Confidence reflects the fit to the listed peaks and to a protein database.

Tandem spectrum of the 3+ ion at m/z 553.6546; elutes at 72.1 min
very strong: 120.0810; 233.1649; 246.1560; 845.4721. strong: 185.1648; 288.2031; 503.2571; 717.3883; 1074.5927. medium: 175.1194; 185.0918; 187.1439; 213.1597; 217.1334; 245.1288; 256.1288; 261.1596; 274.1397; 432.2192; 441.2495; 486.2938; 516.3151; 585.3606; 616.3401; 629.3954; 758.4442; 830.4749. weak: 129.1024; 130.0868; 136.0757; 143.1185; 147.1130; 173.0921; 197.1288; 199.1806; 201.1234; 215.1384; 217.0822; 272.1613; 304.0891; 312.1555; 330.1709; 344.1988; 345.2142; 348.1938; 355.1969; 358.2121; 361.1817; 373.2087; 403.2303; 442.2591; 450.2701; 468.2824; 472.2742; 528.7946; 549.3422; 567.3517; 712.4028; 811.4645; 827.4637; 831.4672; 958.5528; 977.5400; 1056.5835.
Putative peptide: VITTAVPFLTIAADAR
Certainty: high, 99%
Lower-ranked matches: none found
Modifications: none
Calculated monoisotopic mass: 1657.9403 Da
Bonds covered: 12 of 15
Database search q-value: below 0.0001
Measured neutral mass: 1657.942 Da
Ions assigned: 120.0810 -> F immonium, 173.0921 -> int. TA, 175.1194 -> y1+, 185.1648 -> a2+, 187.1439 -> int. IT-CO, 197.1288 -> int. VP, 213.1597 -> b2+, 215.1384 -> int. IT, 217.1334 -> int. PF-CO, 233.1649 -> int. FL-CO, 245.1288 -> int. PF, 246.1560 -> y2+, 256.1288 -> int. TTA-H2O, 261.1596 -> int. FL, 272.1613 -> int. TAV, 274.1397 -> int. TTA, 344.1988 -> int. VPF, 358.2121 -> int. PFL, 361.1817 -> y3+, 373.2087 -> int. TTAV, 432.2192 -> y4+, 468.2824 -> b5-H2O+, 486.2938 -> b5+, 503.2571 -> y5+, 528.7946 -> y10-H2O++, 567.3517 -> b6-H2O+, 585.3606 -> b6+, 616.3401 -> y6+, 717.3883 -> y7+, 811.4645 -> b8-H2O+, 830.4749 -> y8+, 977.5400 -> y9+, 1056.5835 -> y10-H2O+, 1074.5927 -> y10+

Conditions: The origin of the sample is Maribacter sp. MAR_2009_72. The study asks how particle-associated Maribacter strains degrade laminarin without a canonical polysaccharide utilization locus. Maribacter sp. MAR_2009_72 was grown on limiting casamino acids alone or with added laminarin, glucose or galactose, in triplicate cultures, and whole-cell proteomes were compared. Sample conditions: strain: MAR_2009_72 (DSM 29384); material: cells; medium: HaHa_100V with 0.3 g/L casamino acids; treatment: galactose; dose: 2 g/L; time: harvest at OD600 0.25. The enzyme used for digestion was trypsin. Recorded with HCD fragmentation (instrument: Q Exactive HF).